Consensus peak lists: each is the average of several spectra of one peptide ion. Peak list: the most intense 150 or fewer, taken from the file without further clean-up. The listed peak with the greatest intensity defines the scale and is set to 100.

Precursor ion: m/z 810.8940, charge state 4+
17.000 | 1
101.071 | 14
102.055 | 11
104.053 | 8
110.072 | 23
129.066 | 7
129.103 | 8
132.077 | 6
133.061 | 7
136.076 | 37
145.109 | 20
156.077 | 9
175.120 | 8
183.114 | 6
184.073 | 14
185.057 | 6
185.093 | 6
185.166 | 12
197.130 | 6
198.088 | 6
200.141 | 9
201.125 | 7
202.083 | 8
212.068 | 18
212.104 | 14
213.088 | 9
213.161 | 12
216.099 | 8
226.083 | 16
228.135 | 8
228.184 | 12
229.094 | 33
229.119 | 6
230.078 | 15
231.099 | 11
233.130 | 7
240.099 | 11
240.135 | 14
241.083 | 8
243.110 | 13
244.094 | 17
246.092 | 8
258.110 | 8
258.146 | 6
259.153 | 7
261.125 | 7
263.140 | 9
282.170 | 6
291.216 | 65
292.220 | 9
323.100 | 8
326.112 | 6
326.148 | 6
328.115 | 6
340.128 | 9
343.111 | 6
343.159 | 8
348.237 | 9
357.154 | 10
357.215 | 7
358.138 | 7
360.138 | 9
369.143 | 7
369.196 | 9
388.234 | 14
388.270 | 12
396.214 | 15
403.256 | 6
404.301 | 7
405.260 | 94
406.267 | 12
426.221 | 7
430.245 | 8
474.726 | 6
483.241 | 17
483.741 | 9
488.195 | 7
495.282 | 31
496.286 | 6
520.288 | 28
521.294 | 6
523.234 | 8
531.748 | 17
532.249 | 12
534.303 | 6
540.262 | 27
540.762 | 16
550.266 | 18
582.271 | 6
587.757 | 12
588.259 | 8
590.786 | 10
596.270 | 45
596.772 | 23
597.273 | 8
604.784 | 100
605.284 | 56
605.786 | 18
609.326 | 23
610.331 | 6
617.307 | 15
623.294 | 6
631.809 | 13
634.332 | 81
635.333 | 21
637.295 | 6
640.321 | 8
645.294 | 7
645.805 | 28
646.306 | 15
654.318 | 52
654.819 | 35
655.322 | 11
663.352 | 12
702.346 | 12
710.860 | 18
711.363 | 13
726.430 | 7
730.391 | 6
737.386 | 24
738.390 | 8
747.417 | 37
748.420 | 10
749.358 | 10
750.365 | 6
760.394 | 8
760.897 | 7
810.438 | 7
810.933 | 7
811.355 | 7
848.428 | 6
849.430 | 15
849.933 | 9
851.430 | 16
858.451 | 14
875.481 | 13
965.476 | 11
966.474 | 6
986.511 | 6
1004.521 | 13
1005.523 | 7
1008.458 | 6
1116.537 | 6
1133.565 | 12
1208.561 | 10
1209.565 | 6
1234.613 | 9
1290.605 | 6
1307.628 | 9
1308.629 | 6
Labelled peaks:
291.216 y1
405.260 y2
520.288 y3
634.332 y4
747.417 y5
875.481 y6
1004.521 y7
1133.565 y8
1234.613 y9
282.170 b1
396.214 b2
495.282 b3
609.326 b4
737.386 b5
369.196 b5++
851.430 b6
426.221 b6++
965.476 b7
483.241 b7++
540.262 b8++
1208.561 b9
604.784 b9++
1307.628 b10
654.318 b10++
710.860 b11++
760.394 b12++
388.234 y2-NH3
617.307 y4-NH3
730.391 y5-NH3
858.451 y6-NH3
986.511 y7-H2O
1116.537 y8-NH3
474.726 b7-NH3++
531.748 b8-NH3++
596.270 b9-NH3++
1290.605 b10-NH3
645.805 b10-NH3++
702.346 b11-NH3++
185.166 internal VI-CO
200.141 internal IN-CO
201.125 internal EV-CO
202.083 internal ND-CO
213.088 internal TE-H2O
213.161 internal VI
216.099 internal NE-CO
226.083 internal NE-H2O
228.135 internal IN
229.094 internal NN
229.119 internal EV
230.078 internal ND
231.099 internal TE
240.099 internal EQ-H2O
243.110 internal NQ
244.094 internal NE
246.092 internal MN
258.110 internal EQ
340.128 internal NNE-H2O
343.159 internal NEV
357.154 internal NQN
358.138 internal NNE
360.138 internal MNN
488.195 internal MNNQ
101.071 imm. Q
102.055 imm. E
104.053 imm. M
110.072 imm. H
145.109 cleaved tag
292.220 y1 isotope
406.267 y2 isotope
483.741 b7++ isotope
496.286 b3 isotope
521.294 y3 isotope
532.249 b8-NH3++ isotope
540.762 b8++ isotope
596.772 b9-NH3++ isotope
597.273 b9-NH3++ 2nd isotope
605.284 b9++ isotope
605.786 b9++ 2nd isotope
610.331 b4 isotope
635.333 y4 isotope
646.306 b10-NH3++ isotope
654.819 b10++ isotope
655.322 b10++ 2nd isotope
711.363 b11++ isotope
738.390 b5 isotope
748.420 y5 isotope
760.897 b12++ isotope
966.474 b7 isotope
1005.523 y7 isotope
1209.565 b9 isotope
1308.629 b10 isotope
First choice: [iTRAQ4plex]-HNVNQNNNEVIVMNNQTEEQINDNK[iTRAQ4plex]
Confidence in the match: 99%
Modified residues: an iTRAQ 4-plex tag on the N-terminus and an iTRAQ 4-plex tag on K25
Calculated monoisotopic mass: 3239.5469 Da
Intensity explained: 76%
Cleavages seen: 21 of 24
From protein: Metacaspase-2 (MCA2, Q8IL84)
Position in protein: 793-817
Stretches of unproven order: M13-Q16

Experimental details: In terms of species, the sample is from Plasmodium falciparum. Fragmentation | HCD.